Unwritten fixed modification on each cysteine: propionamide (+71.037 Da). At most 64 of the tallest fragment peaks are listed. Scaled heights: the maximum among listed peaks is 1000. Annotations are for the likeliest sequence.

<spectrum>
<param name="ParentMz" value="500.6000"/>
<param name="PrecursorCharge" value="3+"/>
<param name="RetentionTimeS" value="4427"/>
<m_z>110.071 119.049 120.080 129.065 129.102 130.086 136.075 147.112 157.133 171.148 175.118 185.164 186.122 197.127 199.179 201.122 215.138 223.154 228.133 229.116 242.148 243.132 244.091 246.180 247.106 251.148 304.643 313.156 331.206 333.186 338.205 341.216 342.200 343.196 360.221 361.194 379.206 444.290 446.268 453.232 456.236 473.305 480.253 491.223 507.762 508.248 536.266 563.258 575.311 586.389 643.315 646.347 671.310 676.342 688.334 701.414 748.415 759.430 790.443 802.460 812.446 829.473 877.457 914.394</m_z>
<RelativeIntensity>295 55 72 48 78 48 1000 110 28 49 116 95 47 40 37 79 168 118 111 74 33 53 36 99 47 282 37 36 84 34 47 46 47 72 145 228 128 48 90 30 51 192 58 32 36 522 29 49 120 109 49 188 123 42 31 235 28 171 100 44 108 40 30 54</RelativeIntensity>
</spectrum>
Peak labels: 147.11 y1 | 246.18 y2 | 360.22 y3 | 473.31 y4 | 586.39 y5 | 701.41 y6 | 829.47 y7 | 251.15 b2 | 379.21 b3 | 508.25 b4 | 671.31 b5 | 914.39 b7 | 129.10 y1-H2O | 130.09 y1-NH3 | 343.20 y3-NH3 | 812.45 y7-NH3 | 361.19 b3-H2O | 491.22 b4-NH3 | 223.15 a2 | 480.25 a4 | 643.32 a5 | 201.12 internal DL-CO | 228.13 internal LN | 229.12 internal DL | 242.15 internal LQ | 244.09 internal QD | 341.22 internal LLN | 342.20 internal DLL | 110.07 imm H | 136.08 imm Y
Candidate: HLQEYQDLLNVK (99%)
Molecular formula: C67H106N18O21
Error: +0.1 ppm
Bonds covered: 10 of 11
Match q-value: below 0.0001
From protein: Glial fibrillary acidic protein (GFAP, P14136)
Protein positions: 345-356
Protein's organism: Homo sapiens
Order taken from the database: H1-L2

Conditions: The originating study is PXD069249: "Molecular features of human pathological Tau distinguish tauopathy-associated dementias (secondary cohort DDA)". The sample was prepared from Homo sapiens. The sample: material: brain tissue, Brodmann area 39; extract: sarkosyl-insoluble fraction; clinical group: progressive supranuclear palsy. The protease here was trypsin. Mass spectrometer Q Exactive HF, fragmentation HCD.